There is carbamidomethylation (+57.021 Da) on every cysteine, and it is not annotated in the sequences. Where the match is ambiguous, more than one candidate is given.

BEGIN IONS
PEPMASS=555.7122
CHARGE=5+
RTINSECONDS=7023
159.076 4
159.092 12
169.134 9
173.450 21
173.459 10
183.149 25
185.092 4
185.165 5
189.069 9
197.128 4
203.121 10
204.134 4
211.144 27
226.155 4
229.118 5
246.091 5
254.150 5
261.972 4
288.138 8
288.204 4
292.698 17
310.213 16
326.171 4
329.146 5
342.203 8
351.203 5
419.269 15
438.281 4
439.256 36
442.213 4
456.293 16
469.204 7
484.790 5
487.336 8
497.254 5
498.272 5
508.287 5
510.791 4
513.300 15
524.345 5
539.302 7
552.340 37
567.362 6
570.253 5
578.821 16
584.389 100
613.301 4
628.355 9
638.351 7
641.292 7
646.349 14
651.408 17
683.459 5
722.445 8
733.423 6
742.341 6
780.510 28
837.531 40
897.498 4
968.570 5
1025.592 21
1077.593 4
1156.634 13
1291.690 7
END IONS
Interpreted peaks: 159.076 = int. TG; 169.134 = int. PV-CO; 183.149 = a2; 189.069 = int. MG; 197.128 = int. PV; 211.144 = b2; 229.118 = int. VE; 246.091 = int. GMG; 254.150 = int. GPV; 288.138 = int. VMG; 292.698 = y5²⁺; 310.213 = b3; 326.171 = int. DPL; 329.146 = int. GGVD; 342.203 = int. LVE; 351.203 = int. GPVP; 419.269 = y8²⁺; 438.281 = int. PAIR; 439.256 = b4; 484.790 = y9²⁺; 487.336 = y4; 498.272 = int. PLVMG; 513.300 = y10²⁺; 524.345 = a5; 552.340 = b5; 567.362 = y5-NH3; 578.821 = y11²⁺; 584.389 = y5; 628.355 = y12²⁺; 651.408 = b6; 683.459 = y6; 722.445 = b7; 733.423 = y14²⁺; 780.510 = y7; 837.531 = y8; 897.498 = y18²⁺; 968.570 = y9; 1025.592 = y10; 1077.593 = b12-H2O; 1156.634 = y11; 1291.690 = b14-H2O
Best match: PLVEIVATGTGGVDPLVMGMGPVPAIRK
ID confidence: very strong
Other candidates: nothing close
Modifications: none; Mass error: +0.4 ppm; Intensity explained: 77%; Backbone bonds with an ion: 17 of 27; Source protein: Acetyl-CoA C-acetyltransferase (atoB, D5RE94); Protein's organism: Fusobacterium nucleatum; Measured neutral mass: 2773.525 Da; Order not fixed by the main ion series: P1-L2, T8-T10, G11-D14, P15-L16, A25-K28

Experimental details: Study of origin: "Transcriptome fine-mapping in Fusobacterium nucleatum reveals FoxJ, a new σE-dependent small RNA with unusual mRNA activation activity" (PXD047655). The sample comes from Fusobacterium nucleatum subsp. nucleatum ATCC 23726. The sample: strain: ATCC 23726; material: cells; genome: NZ_CP028109.1. Digested with trypsin. The instrument was Orbitrap Fusion, and the fragmentation method was HCD.